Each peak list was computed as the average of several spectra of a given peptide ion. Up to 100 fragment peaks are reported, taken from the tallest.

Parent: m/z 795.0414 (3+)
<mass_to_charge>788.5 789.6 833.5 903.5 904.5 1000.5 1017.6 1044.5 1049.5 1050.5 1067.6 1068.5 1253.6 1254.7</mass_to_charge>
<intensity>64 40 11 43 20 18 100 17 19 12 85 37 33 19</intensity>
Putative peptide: SGNHGVPTTSEWLNDVLPSGC[Carbamidomethyl]R, probability 90%
PTMs: carbamidomethylation on C21 | Monoisotopic mass: 2382.1023 Da | Order not fixed by the main ion series: S1-E11, V16-R22
Peak assignments: y9 at 1017.6 | b11 at 1067.6 | y7 at 788.5 | y8 at 903.5 | y7 isotope at 789.6 | b11 isotope at 1068.5 | b12 at 1253.6 | b11-H2O at 1049.5 | b12 isotope at 1254.7 | y9-NH3 at 1000.5 | b11-H2O isotope at 1050.5 | b9-H2O at 833.5

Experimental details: The sample was prepared from Zea mays. The peptide ions were fragmented by HCD. Fragment masses are of low resolution, good to about 0.5 m/z.